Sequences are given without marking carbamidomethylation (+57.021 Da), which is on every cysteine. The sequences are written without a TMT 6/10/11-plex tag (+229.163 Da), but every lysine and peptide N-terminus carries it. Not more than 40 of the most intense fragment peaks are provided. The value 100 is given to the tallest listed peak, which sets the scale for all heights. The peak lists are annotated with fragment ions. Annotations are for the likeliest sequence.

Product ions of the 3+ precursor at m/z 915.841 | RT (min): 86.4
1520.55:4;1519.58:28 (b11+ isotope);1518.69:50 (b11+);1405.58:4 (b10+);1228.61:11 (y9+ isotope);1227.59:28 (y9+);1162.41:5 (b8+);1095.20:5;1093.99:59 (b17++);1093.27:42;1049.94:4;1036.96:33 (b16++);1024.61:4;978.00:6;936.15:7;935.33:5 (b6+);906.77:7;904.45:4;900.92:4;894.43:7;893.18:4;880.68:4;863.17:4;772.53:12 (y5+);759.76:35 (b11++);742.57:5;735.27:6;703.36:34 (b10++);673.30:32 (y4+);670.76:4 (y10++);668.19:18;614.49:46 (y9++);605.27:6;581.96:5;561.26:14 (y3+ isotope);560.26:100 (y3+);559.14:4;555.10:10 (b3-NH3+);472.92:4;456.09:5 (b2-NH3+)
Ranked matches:
* DQVYTVNLNEIPQTEVIPSK | near certain
Matched intensity: 77%; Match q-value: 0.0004; Protein: Semaphorin-6D (Sema6d, Q76KF0); Order taken from the database: D1-V6, N7-L8, N9-E10, P12-E15, P18-K20

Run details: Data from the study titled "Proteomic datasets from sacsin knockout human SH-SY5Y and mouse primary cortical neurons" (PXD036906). The biological source of the sample is Mus musculus. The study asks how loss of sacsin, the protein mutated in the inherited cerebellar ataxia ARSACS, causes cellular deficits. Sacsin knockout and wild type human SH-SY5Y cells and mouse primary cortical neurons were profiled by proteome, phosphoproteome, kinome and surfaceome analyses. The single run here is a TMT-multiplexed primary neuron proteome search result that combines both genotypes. Enzyme: trypsin. Fragmentation method: CID. Fragment tolerance: 0.5 m/z.